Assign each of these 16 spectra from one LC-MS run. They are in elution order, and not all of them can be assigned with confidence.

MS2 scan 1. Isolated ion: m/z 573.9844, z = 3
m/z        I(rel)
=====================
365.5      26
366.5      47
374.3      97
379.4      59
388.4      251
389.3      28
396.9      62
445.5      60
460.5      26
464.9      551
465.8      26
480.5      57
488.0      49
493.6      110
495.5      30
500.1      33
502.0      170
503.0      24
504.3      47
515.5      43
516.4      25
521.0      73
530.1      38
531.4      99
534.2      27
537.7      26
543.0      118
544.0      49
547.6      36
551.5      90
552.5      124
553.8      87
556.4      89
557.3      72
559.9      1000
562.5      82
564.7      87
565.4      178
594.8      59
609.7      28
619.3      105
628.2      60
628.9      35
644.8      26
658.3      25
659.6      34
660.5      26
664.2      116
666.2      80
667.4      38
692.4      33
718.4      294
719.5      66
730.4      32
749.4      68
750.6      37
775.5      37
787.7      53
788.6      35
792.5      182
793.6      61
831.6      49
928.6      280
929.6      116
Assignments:
- 504.3: y4
- 619.3: y5 +D
- 718.4: y6 +V
- 928.6: y8 +PL
- 464.9: y8^2+
- 792.5: b6
- 502.0: b8^2+ +PL
- 551.5: b9^2+ +V
- 775.5: b6-NH3
- 719.5: y6 isotope
- 793.6: b6 isotope
- 929.6: y8 isotope
Sequence: (carb)-HKIEKLPLVDDQNK - 0.60; HKIEK(carb)LPLVDDQNK - 0.20; HK(carb)IEKLPLVDDQNK - 0.05

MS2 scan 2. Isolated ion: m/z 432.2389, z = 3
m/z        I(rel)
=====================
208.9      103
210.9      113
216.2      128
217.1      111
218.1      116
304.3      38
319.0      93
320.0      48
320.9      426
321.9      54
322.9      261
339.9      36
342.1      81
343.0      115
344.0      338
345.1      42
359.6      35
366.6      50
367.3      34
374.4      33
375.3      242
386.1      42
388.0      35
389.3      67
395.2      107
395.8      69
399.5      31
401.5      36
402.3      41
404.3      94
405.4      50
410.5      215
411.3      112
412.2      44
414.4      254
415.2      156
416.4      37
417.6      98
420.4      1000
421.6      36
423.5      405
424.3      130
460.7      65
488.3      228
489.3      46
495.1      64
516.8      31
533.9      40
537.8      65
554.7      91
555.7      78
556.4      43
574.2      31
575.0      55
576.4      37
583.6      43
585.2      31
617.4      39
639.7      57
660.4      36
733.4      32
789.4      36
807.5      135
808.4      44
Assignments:
- 375.3: y3 +GK(carb)K
- 488.3: y4 +I
- 617.4: y5 +E
- 807.5: b8
- 404.3: b8^2+
- 304.3: a3
- 808.4: b8 isotope
Sequence: IAFTGSTEIGK(carb)K - 0.85

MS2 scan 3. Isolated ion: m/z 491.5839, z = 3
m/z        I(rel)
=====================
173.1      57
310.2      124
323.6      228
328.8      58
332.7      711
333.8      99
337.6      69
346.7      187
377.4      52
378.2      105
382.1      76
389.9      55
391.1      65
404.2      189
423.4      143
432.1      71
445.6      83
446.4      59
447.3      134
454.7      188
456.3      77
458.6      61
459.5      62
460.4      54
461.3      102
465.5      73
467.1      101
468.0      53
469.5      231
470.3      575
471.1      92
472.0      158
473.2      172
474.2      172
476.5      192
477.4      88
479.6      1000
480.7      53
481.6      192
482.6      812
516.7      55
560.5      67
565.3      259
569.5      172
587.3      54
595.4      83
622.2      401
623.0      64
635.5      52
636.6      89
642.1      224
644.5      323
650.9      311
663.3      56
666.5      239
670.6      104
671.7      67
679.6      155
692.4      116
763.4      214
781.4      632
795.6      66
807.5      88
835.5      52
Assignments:
- 310.2: y2 +YK
- 423.4: y3 +I
- 565.3: y5 +AA
- 666.5: y6 +T
- 781.4: y7 +D
- 569.5: y10^2+ +RSI
- 650.9: y11^2+ +Y
- 679.6: y12^2+ +G
- 173.1: b2 +N(deam)G
- 692.4: b6
- 346.7: b6^2+
- 807.5: b7 +D
- 404.2: b7^2+
- 454.7: b8^2+ +T
Sequence: N(deam)GYRSIDTAAIYK - 0.95

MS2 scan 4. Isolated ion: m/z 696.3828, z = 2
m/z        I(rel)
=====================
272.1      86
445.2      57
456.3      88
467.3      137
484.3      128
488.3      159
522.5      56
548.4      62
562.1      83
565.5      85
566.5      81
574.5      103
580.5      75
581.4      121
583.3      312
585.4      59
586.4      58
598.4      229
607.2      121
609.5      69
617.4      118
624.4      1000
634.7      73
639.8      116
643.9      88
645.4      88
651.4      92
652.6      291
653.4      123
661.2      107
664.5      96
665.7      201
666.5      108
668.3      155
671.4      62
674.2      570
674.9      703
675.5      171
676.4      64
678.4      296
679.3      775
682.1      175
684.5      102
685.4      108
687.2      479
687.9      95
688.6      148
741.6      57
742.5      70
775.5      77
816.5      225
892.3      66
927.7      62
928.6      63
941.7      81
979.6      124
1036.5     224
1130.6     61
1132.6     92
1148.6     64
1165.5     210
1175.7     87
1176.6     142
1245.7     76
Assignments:
- 488.3: y4
- 617.4: y5 +E
- 816.5: y7 +QA
- 979.6: y8 +Y
- 1036.5: y9 +G
- 1165.5: y10 +E
- 583.3: y10^2+
- 639.8: y11^2+ +L
- 775.5: b7
- 1132.6: b10 +EGK(carb)
- 1245.7: b11 +I
- 671.4: y6-NH3
- 1148.6: y10-NH3
- 548.4: a5
- 687.2: parent-H2O^2+
Sequence: ILEGYQAEGK(carb)IK - 0.85

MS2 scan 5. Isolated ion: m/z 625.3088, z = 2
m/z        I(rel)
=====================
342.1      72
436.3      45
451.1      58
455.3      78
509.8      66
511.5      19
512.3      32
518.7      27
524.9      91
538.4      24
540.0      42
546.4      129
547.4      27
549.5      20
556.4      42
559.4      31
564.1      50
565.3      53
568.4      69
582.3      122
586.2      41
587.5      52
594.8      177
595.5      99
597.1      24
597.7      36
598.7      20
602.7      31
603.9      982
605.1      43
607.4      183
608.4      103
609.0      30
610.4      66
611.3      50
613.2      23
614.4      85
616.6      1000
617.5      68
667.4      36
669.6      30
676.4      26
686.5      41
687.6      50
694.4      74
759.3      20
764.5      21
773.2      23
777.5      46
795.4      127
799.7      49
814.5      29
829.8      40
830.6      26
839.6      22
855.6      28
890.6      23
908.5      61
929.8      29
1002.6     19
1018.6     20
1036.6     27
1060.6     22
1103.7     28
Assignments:
- 436.3: y4
- 565.3: y5 +E
- 694.4: y6 +E
- 795.4: y7 +T
- 908.5: y8 +L
- 1036.6: y9 +Q
- 455.3: b4
- 556.4: b5 +T
- 814.5: b7 +EE
- 1002.6: b9 +GM
- 1103.7: b10 +T
- 676.4: y6-H2O
- 777.5: y7-H2O
- 890.6: y8-H2O
- 1018.6: y9-H2O
- 538.4: b5-H2O
- 667.4: b6-H2O
- 616.6: parent-H2O^2+
Sequence: (carb)-AVQLTEEGMTK - 0.90

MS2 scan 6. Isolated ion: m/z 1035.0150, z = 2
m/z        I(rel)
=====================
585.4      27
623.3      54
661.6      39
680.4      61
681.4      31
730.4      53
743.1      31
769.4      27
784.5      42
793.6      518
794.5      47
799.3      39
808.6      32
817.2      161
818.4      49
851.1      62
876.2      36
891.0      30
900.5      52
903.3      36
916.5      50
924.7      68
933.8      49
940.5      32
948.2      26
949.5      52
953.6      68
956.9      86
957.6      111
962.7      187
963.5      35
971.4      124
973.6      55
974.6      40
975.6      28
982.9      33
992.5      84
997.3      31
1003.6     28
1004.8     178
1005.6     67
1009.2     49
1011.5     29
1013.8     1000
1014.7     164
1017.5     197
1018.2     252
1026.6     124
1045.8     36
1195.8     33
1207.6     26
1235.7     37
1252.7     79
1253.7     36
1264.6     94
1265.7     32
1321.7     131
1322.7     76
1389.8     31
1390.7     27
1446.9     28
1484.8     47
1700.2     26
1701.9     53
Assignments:
- 623.3: y7
- 680.4: y8 +G
- 817.2: y9 +H
- 973.6: y10 +R
- 1207.6: y12 +YA
- 1264.6: y13 +G
- 1321.7: y14 +G
- 1484.8: y15 +Y
- 793.6: y16^2+ +T
- 851.1: y17^2+ +D
- 900.5: y18^2+ +V
- 956.9: y19^2+ +I
- 585.4: b5
- 1252.7: b11
- 1389.8: b12 +H
- 1446.9: b13 +G
- 730.4: b6-H2O
- 1235.7: b11-NH3
- 681.4: y8 isotope
- 974.6: y10 isotope
- 1253.7: b11 isotope
- 1265.7: y13 isotope
- 1322.7: y14 isotope
- 1390.7: b12 isotope
Sequence: (carb)-IIVDTYGGYARHGGGAFSGK - 0.85

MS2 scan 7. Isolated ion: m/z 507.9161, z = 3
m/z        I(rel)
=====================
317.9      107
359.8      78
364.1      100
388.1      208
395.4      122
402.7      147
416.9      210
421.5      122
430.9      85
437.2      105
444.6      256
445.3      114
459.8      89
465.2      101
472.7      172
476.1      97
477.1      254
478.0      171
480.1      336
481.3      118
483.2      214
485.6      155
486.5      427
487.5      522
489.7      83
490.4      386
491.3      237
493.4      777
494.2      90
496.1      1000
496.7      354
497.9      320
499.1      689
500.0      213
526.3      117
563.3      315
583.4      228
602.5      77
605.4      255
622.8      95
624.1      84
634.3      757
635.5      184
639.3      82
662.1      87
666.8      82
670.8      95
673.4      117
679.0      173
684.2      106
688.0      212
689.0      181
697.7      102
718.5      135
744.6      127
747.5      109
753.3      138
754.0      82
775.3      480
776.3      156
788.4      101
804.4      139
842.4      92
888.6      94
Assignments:
- 563.3: y5
- 634.3: y6 +A
- 317.9: y6^2+
- 804.4: y8 +GI
- 402.7: y8^2+
- 359.8: b5^2+
- 775.3: b6 +G
- 480.1: b8^2+ +IA
- 624.1: b11^2+ +ADT
- 635.5: y6 isotope
- 776.3: b6 isotope
Sequence: (carb)-HYFNIGIAADTEK - 0.85

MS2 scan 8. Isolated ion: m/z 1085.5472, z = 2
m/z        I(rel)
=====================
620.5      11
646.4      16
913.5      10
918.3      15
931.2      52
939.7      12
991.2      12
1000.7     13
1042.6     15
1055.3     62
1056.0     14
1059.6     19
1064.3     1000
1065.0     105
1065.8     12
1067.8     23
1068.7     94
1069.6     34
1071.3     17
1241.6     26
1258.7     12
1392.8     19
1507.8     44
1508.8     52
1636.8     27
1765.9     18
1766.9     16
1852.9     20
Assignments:
- 1068.7: b8
- 1392.8: b11 +PNI
- 1507.8: b12 +D
- 1636.8: b13 +E
- 1765.9: b14 +E
- 1852.9: b15 +S
- 1241.6: y10-NH3
- 1069.6: b8 isotope
- 1766.9: b14 isotope
Sequence: YEVMYIIRPNIDEESK(carb)K - 0.85

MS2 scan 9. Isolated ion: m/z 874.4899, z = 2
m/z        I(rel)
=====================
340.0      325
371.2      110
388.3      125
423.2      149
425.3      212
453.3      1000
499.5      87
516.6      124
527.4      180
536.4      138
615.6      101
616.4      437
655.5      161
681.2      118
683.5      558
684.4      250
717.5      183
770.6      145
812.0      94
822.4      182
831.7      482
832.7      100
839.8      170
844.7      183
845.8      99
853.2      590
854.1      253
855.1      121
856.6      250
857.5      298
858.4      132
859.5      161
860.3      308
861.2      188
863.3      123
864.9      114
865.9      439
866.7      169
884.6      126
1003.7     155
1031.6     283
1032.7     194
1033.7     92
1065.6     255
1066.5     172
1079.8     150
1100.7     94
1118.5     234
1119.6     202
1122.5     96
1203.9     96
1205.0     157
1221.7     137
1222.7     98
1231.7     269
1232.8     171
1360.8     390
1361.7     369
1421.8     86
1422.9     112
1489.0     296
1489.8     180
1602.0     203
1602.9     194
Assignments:
- 388.3: y3 +QLK
- 717.5: y6 +SLE
- 1065.6: y9 +SNF
- 1221.7: y11 +GV
- 1421.8: y13 +SI
- 527.4: b4
- 683.5: b6 +GV
- 770.6: b7 +S
- 884.6: b8 +N
- 1031.6: b9 +F
- 1231.7: b11 +SL
- 616.4: b11^2+
- 1360.8: b12 +E
- 1489.0: b13 +Q
- 1602.0: b14 +L
- 1100.7: b10-H2O
- 655.5: a6
- 1003.7: a9
- 865.9: parent-H2O^2+
- 684.4: b6 isotope
- 1032.7: b9 isotope
- 1066.5: y9 isotope
- 1222.7: y11 isotope
- 1232.8: b11 isotope
- 1361.7: b12 isotope
- 1489.8: b13 isotope
- 1602.9: b14 isotope
Sequence: (cam)-IRSIGVSNFSLEQLK - 0.65

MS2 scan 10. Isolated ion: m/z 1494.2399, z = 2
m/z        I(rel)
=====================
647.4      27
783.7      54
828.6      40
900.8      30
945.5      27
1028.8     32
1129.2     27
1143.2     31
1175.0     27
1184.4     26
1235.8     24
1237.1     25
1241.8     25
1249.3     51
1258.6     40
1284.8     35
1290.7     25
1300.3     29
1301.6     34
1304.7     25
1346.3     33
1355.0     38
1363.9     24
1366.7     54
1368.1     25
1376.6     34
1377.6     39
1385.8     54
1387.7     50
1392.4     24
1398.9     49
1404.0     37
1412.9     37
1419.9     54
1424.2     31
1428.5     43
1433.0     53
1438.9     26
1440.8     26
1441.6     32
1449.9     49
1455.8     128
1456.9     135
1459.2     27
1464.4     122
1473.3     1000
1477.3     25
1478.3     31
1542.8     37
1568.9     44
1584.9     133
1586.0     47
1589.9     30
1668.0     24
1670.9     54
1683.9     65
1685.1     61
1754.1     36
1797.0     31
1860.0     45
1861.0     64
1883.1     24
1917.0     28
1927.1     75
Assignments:
- 1284.8: y12
- 1398.9: y13 +N
- 1455.8: y14 +G
- 1584.9: y15 +E
- 1683.9: y16 +V
- 1797.0: y17 +I
- 1304.7: b12
- 1589.9: b15 +VEG
- 1860.0: b17 +NR
- 1917.0: b18 +G
- 1385.8: b13-H2O
- 1456.9: y14 isotope
- 1586.0: y15 isotope
Sequence: TLEEGQAVSFEIVEGNRGPQAANVTK(carb)EA - 0.35

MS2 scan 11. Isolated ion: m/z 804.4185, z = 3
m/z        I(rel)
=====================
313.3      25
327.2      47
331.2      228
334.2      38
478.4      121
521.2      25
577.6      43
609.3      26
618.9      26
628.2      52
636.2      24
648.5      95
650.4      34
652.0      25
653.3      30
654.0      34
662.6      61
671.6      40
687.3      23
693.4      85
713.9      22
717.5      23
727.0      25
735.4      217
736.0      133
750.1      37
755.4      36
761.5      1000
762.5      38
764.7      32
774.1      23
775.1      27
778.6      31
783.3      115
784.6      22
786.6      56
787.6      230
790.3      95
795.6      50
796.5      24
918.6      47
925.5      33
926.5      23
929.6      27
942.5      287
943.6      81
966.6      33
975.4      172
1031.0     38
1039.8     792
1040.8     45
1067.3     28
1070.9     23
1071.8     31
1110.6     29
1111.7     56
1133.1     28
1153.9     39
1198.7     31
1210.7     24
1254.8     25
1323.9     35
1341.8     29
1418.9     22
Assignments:
- 334.2: y2 +WE
- 942.5: y8
- 1070.9: y9 +K
- 925.5: b7
- 1153.9: b9 +DI
- 1254.8: b10 +T
- 628.2: b10^2+
- 1341.8: b11 +S
- 671.6: b11^2+
- 975.4: b17^2+
- 1039.8: b18^2+ +E
- 1323.9: b11-H2O
- 926.5: b7 isotope
- 943.6: y8 isotope
Sequence: (carb)-HINRVVYDITSKPPATIEWE - 0.65

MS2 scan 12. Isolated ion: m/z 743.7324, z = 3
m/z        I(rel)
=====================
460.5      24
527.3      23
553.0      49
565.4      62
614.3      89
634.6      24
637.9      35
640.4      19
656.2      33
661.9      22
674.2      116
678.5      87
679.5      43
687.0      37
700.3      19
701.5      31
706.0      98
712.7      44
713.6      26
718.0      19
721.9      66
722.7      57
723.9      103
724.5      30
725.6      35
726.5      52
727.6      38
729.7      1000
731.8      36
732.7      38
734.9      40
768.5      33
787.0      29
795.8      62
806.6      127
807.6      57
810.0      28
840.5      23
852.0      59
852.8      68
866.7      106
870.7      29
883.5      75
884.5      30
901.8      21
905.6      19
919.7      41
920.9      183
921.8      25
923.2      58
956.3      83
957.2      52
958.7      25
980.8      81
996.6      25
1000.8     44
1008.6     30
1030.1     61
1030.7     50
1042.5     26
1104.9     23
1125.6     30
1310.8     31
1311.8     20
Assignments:
- 565.4: y4
- 678.5: y5 +I
- 806.6: y6 +Q
- 919.7: y7 +I
- 553.0: y9^2+ +GQ
- 674.2: y11^2+ +LE
- 852.0: y14^2+ +LQD
- 920.9: y15^2+ +H
- 614.3: y15^3+
- 956.3: y16^2+ +A
- 706.0: y18^3+ +GF
- 527.3: b5
- 640.4: b6 +L
- 768.5: b7 +Q
- 883.5: b8 +D
- 996.6: b9 +L
- 1125.6: b10 +E
- 1310.8: b12 +GQ
- 679.5: y5 isotope
- 807.6: y6 isotope
- 884.5: b8 isotope
- 1311.8: b12 isotope
Sequence: (carb)-AGFAHLQDLEGQIQIYVRK - 0.80

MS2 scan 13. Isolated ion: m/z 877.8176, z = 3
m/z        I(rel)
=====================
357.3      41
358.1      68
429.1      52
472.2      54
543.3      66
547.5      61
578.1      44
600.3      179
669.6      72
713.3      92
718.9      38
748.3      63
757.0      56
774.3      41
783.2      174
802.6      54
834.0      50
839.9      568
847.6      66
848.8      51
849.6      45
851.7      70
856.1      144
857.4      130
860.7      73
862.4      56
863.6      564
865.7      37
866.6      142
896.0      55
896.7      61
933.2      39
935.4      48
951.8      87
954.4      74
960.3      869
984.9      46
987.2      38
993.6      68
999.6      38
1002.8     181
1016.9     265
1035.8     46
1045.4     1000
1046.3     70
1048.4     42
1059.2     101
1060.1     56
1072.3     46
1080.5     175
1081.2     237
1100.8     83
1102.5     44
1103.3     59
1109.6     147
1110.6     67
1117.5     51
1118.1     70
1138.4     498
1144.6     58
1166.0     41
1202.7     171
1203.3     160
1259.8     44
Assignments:
- 669.6: y12^2+
- 718.9: y13^2+ +V
- 783.2: y14^2+ +Q
- 896.0: y16^2+ +II
- 960.3: y17^2+ +Q
- 1016.9: y18^2+ +I
- 1045.4: y19^2+ +G
- 1080.5: y20^2+ +A
- 1202.7: y22^2+ +ED
- 472.2: b4
- 543.3: b5 +A
- 600.3: b6 +G
- 713.3: b7 +I
- 954.4: b9 +QI
- 839.9: y15^2+ or y23^3+
- 1138.4: y21^2+ or b21^2+
Sequence: (carb)-ALEDAGIQIIQVDEPALREGLPLK - 0.85

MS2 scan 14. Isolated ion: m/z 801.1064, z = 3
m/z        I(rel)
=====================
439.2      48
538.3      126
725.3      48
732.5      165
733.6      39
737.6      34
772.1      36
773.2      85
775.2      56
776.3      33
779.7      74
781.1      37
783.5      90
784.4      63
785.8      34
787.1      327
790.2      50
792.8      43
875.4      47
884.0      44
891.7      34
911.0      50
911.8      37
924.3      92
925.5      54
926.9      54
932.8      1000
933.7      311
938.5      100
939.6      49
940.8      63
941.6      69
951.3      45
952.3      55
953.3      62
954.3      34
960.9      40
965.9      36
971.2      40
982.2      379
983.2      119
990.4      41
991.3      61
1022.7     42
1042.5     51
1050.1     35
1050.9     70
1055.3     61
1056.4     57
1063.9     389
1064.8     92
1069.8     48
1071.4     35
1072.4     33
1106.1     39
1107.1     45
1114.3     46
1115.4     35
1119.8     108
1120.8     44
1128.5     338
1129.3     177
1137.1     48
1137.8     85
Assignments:
- 439.2: y3 +YEK
- 538.3: y4 +V
- 951.3: y9
- 732.5: y13^2+
- 938.5: b8
- 932.8: b17^2+
- 982.2: b18^2+ +V
- 1063.9: b19^2+ +Y
- 1128.5: b20^2+ +E
- 939.6: b8 isotope
Sequence: (carb)-ALIRALQEGWIRGAGLDVYEK - 0.75

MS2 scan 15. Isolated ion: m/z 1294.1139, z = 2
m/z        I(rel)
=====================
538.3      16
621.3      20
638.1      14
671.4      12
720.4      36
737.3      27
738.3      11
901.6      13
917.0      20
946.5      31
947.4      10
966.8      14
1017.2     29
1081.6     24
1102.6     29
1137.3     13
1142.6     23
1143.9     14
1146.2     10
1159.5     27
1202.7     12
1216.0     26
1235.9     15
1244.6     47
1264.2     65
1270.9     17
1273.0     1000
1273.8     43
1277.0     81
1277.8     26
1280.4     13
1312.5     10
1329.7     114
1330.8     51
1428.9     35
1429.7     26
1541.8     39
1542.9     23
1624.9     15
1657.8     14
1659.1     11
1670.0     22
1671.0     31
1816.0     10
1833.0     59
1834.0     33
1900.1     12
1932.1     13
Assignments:
- 671.4: y6
- 946.5: y9 +SGM
- 1102.6: y10 +R
- 1273.0: y12 +GL
- 1329.7: y13 +G
- 1428.9: y14 +V
- 1541.8: y15 +L
- 1670.0: y16 +Q
- 1833.0: y17 +Y
- 917.0: y17^2+
- 1017.2: y19^2+ +TV
- 1081.6: y20^2+ +E
- 1159.5: b10
- 737.3: b7-H2O
- 1142.6: b10-NH3
- 738.3: b7-H2O isotope
- 947.4: y9 isotope
- 1330.8: y13 isotope
- 1429.7: y14 isotope
- 1542.9: y15 isotope
- 1834.0: y17 isotope
Sequence: (carb)-GPVEETVYQLVGGLRSGMGYC(cam)GSK - 0.75

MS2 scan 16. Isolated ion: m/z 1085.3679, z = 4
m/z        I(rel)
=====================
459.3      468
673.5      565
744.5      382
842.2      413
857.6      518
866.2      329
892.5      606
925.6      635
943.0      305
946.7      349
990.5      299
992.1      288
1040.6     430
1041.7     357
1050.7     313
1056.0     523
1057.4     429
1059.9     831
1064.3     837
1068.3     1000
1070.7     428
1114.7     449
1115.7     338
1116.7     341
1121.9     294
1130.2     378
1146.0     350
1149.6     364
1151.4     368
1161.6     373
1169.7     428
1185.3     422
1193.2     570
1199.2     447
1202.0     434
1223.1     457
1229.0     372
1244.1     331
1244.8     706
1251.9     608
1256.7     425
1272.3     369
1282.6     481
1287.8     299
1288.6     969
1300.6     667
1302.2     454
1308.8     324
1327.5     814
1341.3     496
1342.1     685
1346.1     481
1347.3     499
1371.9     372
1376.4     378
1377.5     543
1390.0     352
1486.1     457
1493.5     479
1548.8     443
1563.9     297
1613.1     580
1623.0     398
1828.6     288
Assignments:
- 459.3: y4
- 673.5: y6 +TL
- 744.5: y7 +A
- 857.6: y8 +L
- 1057.4: y10 +EA
- 1114.7: y11 +G
- 1056.0: y20^2+
- 925.6: b8
- 1121.9: b10 +PV
- 1341.3: b24^2+
- 1376.4: b25^2+ +A
- 1115.7: y11 isotope
Sequence: ITNIQEILPVLEQVVQQGKPLLLIAEDVEGEALATLVVNK picked at isotope +1 - 0.20; ITNIQEILPVLEQVVQ(deam)QGKPLLLIAEDVEGEALATLVVNK - 0.20; ITNIQEILPVLEQ(deam)VVQQGKPLLLIAEDVEGEALATLVVNK - 0.20; ITNIQEILPVLEQVVQQ(deam)GKPLLLIAEDVEGEALATLVVNK - 0.15

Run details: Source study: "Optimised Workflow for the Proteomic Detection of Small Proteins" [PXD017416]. This one is from Bacillus subtilis subsp. subtilis str. 168. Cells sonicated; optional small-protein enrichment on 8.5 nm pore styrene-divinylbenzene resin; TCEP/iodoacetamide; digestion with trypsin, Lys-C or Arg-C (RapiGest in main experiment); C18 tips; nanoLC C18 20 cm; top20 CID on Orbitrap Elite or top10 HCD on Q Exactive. Recorded for this sample: strain: 168 trp+; material: cells; extract: Lys-C digest; method: LTQ Orbitrap Elite, CID. Protease: trypsin. Fragmentation was done with CID. Fragments were measured at unit resolution, so match them within 0.5 m/z.